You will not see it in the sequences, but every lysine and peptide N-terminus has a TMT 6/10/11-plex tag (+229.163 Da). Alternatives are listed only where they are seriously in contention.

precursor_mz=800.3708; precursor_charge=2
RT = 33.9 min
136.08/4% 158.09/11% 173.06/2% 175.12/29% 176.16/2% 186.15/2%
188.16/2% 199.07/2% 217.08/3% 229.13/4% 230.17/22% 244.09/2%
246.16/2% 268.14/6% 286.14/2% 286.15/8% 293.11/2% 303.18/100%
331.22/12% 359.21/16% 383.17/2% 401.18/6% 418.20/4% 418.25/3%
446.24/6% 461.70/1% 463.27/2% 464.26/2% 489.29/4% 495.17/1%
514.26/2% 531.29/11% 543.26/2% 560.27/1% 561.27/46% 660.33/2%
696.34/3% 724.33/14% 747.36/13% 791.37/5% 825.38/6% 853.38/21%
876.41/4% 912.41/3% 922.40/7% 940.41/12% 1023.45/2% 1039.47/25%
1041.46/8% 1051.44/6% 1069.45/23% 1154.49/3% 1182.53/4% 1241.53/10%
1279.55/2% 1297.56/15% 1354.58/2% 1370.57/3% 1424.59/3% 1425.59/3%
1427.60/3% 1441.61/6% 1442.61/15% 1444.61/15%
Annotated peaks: 136.08 Imm-Y, 158.09 y1-NH3+, 173.06 internal DG, 175.12 y1+, 199.07 internal ES-H2O, 217.08 internal ES, 229.13 y2-NH3+, 230.17 cleaved tag, 244.09 internal DGA, 246.16 y2+, 286.14 internal IDG, 286.15 y3-NH3+, 293.11 internal YE, 303.18 y3+, 331.22 a1+, 359.21 b1+, 401.18 y4-NH3+, 418.20 y4+, 418.25 a2+, 446.24 b2+, 495.17 internal SDYE, 514.26 y5-NH3+, 531.29 y5+, 543.26 b3-H2O+, 561.27 b3+, 660.33 y6+, 696.34 a4+, 724.33 b4+, 747.36 y7+, 791.37 p-H2O++, 825.38 a5+, 853.38 b5+, 876.41 y8+, 912.41 a6+, 922.40 b6-H2O+, 940.41 b6+, 1039.47 y9+, 1041.46 a7+, 1051.44 b7-H2O+, 1069.45 b7+, 1154.49 y10+, 1182.53 b8+, 1241.53 y11+, 1279.55 b9-H2O+, 1297.56 b9+, 1354.58 b10+
Assignment: ESDYESEIDGAR 99%
Modified residues: only the fixed ones | Formula: C63[13C]4H103N16[15N]O28 | Theoretical neutral mass: 1598.7263 Da | Precursor error: +0.5 ppm | Explained intensity: 87% | Neutral mass: 1598.727 Da | Stretches of unproven order: none

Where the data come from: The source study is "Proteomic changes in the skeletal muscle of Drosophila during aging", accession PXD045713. The sample was taken from Drosophila melanogaster. Conditions of this sample: run type: fraction series; strain: w1118; material: thorax (skeletal muscle), male; mixed conditions: age 1 week and 8 weeks; fraction: 10. Protease: trypsin. Acquisition: HCD on Orbitrap Fusion.